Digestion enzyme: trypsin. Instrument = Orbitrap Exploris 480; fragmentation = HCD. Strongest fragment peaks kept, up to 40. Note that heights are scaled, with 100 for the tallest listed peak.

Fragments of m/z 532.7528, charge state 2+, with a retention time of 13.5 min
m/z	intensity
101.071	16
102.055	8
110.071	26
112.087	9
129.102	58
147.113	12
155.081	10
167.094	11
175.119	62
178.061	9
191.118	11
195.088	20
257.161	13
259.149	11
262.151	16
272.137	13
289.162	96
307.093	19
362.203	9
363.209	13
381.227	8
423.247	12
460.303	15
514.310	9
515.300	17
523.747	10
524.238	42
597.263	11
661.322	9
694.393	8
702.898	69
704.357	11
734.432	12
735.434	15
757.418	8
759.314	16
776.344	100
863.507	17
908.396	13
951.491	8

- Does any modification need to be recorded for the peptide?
  Modifications to report: none.

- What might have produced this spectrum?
    RMEMLDNR (confident, 99%)

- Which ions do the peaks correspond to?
  y1 at 175.119; y2 at 289.162; y7 at 908.396; b5 at 661.322; b6 at 776.344; y2-NH3 at 272.137; b6-NH3 at 759.314; p-H2O^2+ at 523.747; p-NH3^2+ at 524.238; immonium E at 102.055; immonium R-NH3 at 112.087

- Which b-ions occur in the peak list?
  b5 and b6.

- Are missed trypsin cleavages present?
  It contains 1, located after R1.

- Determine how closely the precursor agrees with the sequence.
  Theoretical m/z 532.7524; mass error +0.7 ppm.

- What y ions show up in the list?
  y1, y2 and y7.